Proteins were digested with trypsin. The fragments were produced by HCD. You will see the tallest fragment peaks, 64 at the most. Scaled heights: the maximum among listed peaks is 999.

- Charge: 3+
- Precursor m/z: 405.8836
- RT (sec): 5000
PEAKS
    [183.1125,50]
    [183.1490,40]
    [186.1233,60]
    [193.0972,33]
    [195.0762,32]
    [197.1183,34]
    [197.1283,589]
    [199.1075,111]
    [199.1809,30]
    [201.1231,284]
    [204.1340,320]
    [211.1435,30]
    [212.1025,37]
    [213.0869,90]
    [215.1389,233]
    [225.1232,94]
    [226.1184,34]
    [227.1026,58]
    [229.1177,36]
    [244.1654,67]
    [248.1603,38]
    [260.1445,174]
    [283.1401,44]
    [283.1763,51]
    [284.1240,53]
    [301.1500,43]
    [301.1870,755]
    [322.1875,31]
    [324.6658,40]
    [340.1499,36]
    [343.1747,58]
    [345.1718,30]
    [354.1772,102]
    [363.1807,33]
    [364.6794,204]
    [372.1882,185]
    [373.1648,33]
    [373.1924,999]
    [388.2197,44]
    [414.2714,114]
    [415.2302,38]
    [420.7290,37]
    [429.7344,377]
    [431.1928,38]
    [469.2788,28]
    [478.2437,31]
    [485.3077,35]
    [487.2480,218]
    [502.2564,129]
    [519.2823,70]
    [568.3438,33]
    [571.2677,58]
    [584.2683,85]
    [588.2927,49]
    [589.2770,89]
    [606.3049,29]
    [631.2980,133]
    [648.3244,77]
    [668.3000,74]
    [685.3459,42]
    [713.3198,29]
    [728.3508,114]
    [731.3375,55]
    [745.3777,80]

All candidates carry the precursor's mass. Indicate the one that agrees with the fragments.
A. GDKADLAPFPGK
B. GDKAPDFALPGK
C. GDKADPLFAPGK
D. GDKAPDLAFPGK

Choice B (GDKAPDFALPGK). How many b and y ions does each candidate match? 4 for A, 8 for B, 6 for C and 6 for D.

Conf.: near certain, 99%
Peaks accounted for: 186.1233: y_2-H2O, 204.1340: y_2, 226.1184: b_5-H2O^2+, 283.1401: b_3-H2O, 283.1763: y_3-H2O, 284.1240: b_3-NH3, 301.1500: b_3, 301.1870: y_3, 354.1772: b_4-H2O, 372.1882: b_4, 414.2714: y_4, 431.1928: APDF internal, 485.3077: y_5, 584.2683: b_6, 713.3198: b_7-H2O, 731.3375: b_7